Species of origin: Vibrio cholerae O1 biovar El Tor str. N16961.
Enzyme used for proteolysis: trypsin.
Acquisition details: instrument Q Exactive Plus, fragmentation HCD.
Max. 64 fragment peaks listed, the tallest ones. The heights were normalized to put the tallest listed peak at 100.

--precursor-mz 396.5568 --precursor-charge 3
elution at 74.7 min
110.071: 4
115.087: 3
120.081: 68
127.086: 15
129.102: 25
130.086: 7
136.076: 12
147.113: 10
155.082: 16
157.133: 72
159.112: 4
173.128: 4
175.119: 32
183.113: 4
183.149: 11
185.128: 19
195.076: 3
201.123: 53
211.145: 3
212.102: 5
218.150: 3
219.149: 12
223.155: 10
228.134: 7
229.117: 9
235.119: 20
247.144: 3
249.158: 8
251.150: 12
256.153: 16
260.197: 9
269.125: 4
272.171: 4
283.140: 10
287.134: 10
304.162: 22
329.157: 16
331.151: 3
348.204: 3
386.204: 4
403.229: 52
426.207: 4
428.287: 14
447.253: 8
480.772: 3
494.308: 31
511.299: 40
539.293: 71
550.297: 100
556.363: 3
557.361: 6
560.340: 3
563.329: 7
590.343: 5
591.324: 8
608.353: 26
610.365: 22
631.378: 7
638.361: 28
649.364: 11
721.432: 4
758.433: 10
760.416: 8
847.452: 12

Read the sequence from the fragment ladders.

The uncharged mass of the precursor at m/z 396.5568 (3+) is 1186.649 Da.

y ions in order from the C-terminus, measured from water plus a proton (19.018):
y1 175.119: +156.101 = R
y2 304.162: +129.043 = E
y3 403.229: +99.067 = V
y4 550.297: +147.068 = F
y5 649.364: +99.067 = V
Spacing between the final y ion and MH+: 538.29 = a gap, not read here

Reading the b ions from the N-terminus, with a proton (1.007) as the start:
b ion 329.157: +328.150 = a gap, not read here
b ion 426.207: +97.050 = P
b ion 539.293: +113.086 = L/I
b ion 638.361: +99.068 = V

Together the steps give [328.150]PLVFVER, with each open stretch written as its mass. L is written for L/I.

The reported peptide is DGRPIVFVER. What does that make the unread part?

The gap of 328.150 is DGR, calculated 328.150.
The whole peptide comes to 1186.646 Da, against 1186.649 measured.

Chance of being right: 99%
Fragment assignments: 120.081 is immonium F; 175.119 is y1; 183.149 is internal PI-28; 201.123 is internal VE-28; 211.145 is internal PI; 219.149 is internal VF-28; 229.117 is internal VE; 247.144 is internal VF; 287.134 is y2-17; 304.162 is y2; 329.157 is b3; 386.204 is y3-17; 403.229 is y3; 426.207 is b4; 511.299 is a5; 539.293 is b5; 550.297 is y4; 610.365 is a6; 638.361 is b6; 649.364 is y5